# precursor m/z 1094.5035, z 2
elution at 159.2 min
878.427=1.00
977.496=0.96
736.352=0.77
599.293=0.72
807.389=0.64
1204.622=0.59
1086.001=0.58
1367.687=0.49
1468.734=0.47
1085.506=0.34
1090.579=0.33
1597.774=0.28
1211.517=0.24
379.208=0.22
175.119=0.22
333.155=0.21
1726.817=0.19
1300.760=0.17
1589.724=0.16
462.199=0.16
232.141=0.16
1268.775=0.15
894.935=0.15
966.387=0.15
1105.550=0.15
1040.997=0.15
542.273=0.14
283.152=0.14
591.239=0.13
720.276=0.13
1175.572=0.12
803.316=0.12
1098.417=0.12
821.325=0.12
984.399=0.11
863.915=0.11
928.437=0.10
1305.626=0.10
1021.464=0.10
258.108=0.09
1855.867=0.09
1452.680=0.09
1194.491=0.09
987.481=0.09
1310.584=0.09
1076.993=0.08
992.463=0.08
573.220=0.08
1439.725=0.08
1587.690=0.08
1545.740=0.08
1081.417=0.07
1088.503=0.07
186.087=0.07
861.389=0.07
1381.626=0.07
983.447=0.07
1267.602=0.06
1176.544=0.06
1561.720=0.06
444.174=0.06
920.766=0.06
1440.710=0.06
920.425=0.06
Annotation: 175.119 is y1 | 186.087 is internal-GQ | 232.141 is y2 | 258.108 is internal-QE | 333.155 is b3 | 379.208 is y3 | 444.174 is internal-GQEE | 462.199 is b4 | 542.273 is y4 | 591.239 is b5 | 599.293 is y5 | 720.276 is b6 | 736.352 is y6 | 803.316 is b7-H2O | 807.389 is y7 | 821.325 is b7 | 863.915 is y15++ | 878.427 is y8 | 928.437 is y16++ | 966.387 is b8-H2O | 977.496 is y9 | 984.399 is b8 | 992.463 is y17++ | 1081.417 is b9-NH3 | 1085.506 is precursor-H2O++ | 1086.001 is precursor-NH3++ | 1090.579 is y10 | 1194.491 is b10-NH3 | 1204.622 is y11 | 1211.517 is b10 | 1310.584 is b11 | 1367.687 is y12 | 1381.626 is b12 | 1468.734 is y13 | 1561.720 is a14 | 1589.724 is b14 | 1597.774 is y14 | 1726.817 is y15 | 1855.867 is y16
First choice: FGQEEETYNIVAAHGYFGR
Chance of being right: 90%
Modified residues: none | Monoisotopic mass: 2187.0021 Da | Cleavages seen: 17 of 18 | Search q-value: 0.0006 | Measured neutral mass: 2186.992 Da

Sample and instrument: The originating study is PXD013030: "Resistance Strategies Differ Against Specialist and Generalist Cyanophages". Sample details: organism: Synechococcus; treatment: cyanophage infection. Proteolysis: trypsin. The fragmentation method was HCD, and the measurements were made on Q Exactive.